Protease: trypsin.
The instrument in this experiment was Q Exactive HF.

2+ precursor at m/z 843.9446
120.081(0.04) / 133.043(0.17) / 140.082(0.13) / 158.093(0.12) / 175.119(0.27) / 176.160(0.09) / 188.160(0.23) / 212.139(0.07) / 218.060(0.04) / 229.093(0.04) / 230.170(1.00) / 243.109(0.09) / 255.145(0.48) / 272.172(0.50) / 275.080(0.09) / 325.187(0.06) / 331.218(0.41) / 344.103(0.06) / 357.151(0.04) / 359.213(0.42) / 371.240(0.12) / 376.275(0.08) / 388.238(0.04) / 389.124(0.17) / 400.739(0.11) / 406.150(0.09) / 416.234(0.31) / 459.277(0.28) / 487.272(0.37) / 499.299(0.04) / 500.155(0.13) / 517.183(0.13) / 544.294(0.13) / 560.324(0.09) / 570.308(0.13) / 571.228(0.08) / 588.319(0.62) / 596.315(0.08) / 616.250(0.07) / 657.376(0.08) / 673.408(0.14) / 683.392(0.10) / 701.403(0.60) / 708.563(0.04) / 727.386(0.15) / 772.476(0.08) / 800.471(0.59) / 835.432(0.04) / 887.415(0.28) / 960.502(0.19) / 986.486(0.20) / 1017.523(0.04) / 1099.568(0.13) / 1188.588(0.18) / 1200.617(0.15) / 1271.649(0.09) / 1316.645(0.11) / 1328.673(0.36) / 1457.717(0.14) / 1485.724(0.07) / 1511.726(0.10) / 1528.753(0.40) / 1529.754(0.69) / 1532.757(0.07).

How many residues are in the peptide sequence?
It has 14 residues.

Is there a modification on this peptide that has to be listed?
Yes, the peptide bears a TMT 6/10/11-plex tag on the N-terminus and carbamidomethylation on C7.

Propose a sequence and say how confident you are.
1. [TMT6plex]-EGATLVC[Carbamidomethyl]GGNQVPR (very strong)

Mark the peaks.
m/z 133.043: imm(C(cam))
m/z 158.093: y1-NH3
m/z 175.119: y1
m/z 218.060: int. C[Carbamidomethyl]G
m/z 229.093: int. GGN
m/z 230.170: intact tag
m/z 243.109: int. NQ
m/z 255.145: y2-NH3
m/z 272.172: y2
m/z 275.080: int. C[Carbamidomethyl]GG
m/z 325.187: int. QVP
m/z 331.218: a1
m/z 357.151: int. GGNQ
m/z 359.213: b1
m/z 371.240: y3
m/z 388.238: a2
m/z 389.124: int. C[Carbamidomethyl]GGN
m/z 416.234: b2
m/z 459.277: a3
m/z 487.272: b3
m/z 499.299: y4
m/z 560.324: a4
m/z 570.308: b4-H2O
m/z 588.319: b4
m/z 596.315: y5-NH3
m/z 673.408: a5
m/z 683.392: b5-H2O
m/z 701.403: b5
m/z 727.386: y7
m/z 772.476: a6
m/z 800.471: b6
m/z 835.432: precursor-NH3++
m/z 887.415: y8
m/z 960.502: b7
m/z 986.486: y9
m/z 1017.523: b8
m/z 1099.568: y10
m/z 1188.588: b10
m/z 1200.617: y11
m/z 1271.649: y12
m/z 1316.645: b11
m/z 1328.673: y13